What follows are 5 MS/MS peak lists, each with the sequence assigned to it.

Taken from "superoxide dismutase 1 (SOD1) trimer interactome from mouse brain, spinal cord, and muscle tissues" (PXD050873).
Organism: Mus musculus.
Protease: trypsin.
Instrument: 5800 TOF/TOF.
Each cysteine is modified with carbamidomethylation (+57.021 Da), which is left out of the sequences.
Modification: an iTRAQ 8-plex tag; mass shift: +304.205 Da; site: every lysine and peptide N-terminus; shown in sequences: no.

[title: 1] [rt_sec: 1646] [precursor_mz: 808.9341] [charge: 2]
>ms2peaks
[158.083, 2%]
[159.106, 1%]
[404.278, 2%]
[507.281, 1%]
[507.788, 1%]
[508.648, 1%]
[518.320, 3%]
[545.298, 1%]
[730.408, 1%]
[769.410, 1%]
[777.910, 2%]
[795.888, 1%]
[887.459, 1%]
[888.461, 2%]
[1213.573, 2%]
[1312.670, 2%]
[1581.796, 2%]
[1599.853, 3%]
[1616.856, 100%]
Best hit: VNPDEVGGEALGR
Certainty: strong, 90%
Ion assignments: 404.278 [b1]; 518.320 [b2]; 545.298 [y5]; 730.408 [b4]; 887.459 [y9]; 1213.573 [y12]

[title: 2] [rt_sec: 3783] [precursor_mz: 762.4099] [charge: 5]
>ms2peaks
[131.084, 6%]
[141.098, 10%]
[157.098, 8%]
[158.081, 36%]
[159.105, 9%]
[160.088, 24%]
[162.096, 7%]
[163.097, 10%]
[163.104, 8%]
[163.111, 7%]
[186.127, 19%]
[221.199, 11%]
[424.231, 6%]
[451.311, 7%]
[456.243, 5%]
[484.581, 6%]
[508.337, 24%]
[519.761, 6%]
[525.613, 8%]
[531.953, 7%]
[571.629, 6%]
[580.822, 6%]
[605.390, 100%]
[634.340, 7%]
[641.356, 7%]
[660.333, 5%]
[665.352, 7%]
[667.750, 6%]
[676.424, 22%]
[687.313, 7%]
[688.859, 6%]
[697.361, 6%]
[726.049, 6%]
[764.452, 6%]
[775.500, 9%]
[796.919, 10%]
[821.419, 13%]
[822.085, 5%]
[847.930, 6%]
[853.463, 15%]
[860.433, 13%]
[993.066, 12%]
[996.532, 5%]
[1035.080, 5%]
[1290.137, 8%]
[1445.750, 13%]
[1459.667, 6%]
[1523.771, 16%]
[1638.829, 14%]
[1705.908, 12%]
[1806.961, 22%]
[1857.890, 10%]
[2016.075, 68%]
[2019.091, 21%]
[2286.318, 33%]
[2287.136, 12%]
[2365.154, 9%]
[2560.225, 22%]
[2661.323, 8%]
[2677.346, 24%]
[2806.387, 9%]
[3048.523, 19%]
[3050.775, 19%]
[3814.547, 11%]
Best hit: NHKEEMSQLTGQNSGDVNVEINVAPGK
Certainty: very strong, 99%
Ion assignments: 451.311 [y1]; 456.243 [internal NVEI]; 508.337 [y2]; 605.390 [y3]; 676.424 [y4]; 775.500 [y5]; 796.919 [b8++]; 822.085 [b17+++]; 853.463 [b9++]; 996.532 [b12++]; 1705.908 [b9]; 1806.961 [b10]; 2365.154 [b16]; 2560.225 [b18-H2O]; 2677.346 [b19]; 2806.387 [b20]

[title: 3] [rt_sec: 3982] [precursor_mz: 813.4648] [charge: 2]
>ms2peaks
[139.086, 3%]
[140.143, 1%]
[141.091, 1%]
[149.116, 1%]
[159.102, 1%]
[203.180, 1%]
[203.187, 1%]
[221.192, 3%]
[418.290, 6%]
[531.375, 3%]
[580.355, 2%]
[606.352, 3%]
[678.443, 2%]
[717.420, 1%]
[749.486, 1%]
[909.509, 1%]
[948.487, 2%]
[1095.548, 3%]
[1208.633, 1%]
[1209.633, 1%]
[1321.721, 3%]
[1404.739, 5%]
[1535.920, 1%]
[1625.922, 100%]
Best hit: LIFACHEK
Certainty: very strong, 99%
Ion assignments: 418.290 [b1]; 531.375 [b2]; 580.355 [y2]; 678.443 [b3]; 717.420 [y3]; 749.486 [b4]; 909.509 [b5]; 948.487 [y5]; 1095.548 [y6]; 1208.633 [y7]; 1209.633 [y7 13C]; 1625.922 [precursor]

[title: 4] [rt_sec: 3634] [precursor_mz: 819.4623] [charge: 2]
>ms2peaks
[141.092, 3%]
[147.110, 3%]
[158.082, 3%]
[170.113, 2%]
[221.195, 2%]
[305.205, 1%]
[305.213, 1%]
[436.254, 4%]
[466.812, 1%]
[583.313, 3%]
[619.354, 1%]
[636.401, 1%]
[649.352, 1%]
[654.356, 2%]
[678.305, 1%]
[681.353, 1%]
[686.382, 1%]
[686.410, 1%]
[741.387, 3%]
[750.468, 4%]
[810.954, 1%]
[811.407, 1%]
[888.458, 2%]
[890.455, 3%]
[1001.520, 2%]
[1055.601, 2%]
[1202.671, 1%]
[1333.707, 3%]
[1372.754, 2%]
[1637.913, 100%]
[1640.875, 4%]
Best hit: MFASFPTTK
Certainty: strong, 90%
Ion assignments: 305.213 [whole tag]; 436.254 [b1]; 583.313 [b2]; 654.356 [b3]; 741.387 [b4]; 750.468 [y4]; 810.954 [precursor-NH3++]; 888.458 [b5]; 1055.601 [y7]; 1202.671 [y8]; 1637.913 [precursor]

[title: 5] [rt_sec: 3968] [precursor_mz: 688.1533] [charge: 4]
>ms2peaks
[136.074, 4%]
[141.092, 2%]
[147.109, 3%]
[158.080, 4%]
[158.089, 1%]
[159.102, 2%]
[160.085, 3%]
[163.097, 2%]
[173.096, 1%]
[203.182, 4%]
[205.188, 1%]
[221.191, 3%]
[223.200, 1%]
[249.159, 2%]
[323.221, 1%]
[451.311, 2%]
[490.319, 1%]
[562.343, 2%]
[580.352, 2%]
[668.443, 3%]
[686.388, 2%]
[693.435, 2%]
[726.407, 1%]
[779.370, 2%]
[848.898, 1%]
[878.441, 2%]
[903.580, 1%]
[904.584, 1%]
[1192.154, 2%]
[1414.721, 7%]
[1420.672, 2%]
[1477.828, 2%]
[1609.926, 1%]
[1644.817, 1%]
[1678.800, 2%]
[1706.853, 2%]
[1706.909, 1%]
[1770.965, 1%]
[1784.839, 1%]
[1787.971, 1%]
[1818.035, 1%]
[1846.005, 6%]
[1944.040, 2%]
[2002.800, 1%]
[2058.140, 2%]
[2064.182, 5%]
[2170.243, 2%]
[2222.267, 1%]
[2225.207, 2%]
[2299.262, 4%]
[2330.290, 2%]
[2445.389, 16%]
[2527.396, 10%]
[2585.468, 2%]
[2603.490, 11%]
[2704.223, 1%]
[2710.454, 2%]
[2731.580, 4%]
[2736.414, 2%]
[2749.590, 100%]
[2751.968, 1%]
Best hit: LKECCDKPLLEK
Certainty: strong, 90%
Ion assignments: 451.311 [y1]; 490.319 [b3++]; 562.343 [y2-H2O]; 580.352 [y2]; 668.443 [y6++]; 686.388 [b9+++]; 693.435 [y3]; 903.580 [y5]; 1414.721 [b6]; 1770.965 [y9]; 1944.040 [b8]; 2170.243 [b10]; 2299.262 [b11]; 2749.590 [precursor]